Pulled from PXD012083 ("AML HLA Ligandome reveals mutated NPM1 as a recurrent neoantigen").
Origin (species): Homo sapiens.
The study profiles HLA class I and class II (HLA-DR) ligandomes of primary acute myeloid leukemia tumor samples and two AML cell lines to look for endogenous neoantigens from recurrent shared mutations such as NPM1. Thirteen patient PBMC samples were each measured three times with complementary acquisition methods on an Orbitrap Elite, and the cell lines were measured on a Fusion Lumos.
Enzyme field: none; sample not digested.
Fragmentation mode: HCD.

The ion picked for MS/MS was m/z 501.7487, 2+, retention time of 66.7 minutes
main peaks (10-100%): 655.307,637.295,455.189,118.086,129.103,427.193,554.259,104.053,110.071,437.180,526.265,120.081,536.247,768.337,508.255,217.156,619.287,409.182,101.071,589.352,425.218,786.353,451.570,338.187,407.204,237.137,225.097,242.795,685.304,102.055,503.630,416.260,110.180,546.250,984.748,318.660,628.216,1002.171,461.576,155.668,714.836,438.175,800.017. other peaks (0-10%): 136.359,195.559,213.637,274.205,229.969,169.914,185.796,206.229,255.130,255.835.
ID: ETSHVTMVV, probability 0.99
Theoretical neutral mass: 1001.4852 Da
Share of listed intensity explained: 60%
Cleavages seen: 5 of 8
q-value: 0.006
Source protein: E3 ubiquitin-protein transferase MAEA (MAEA, Q7L5Y9)
Organism: Homo sapiens
Annotated peaks: 102.055 [a(1)]; 104.053 [imm. M]; 110.071 [imm. H]; 118.086 [y(1)]; 217.156 [y(2)]; 225.097 [SH internal]; 237.137 [HV internal]; 425.218 [TSHV internal]; 427.193 [a(4)]; 437.180 [b(4)-H2O]; 455.189 [b(4)]; 526.265 [a(5)]; 536.247 [b(5)-H2O]; 554.259 [b(5)]; 637.295 [b(6)-H2O]; 655.307 [b(6)]; 768.337 [b(7)-H2O]; 786.353 [b(7)]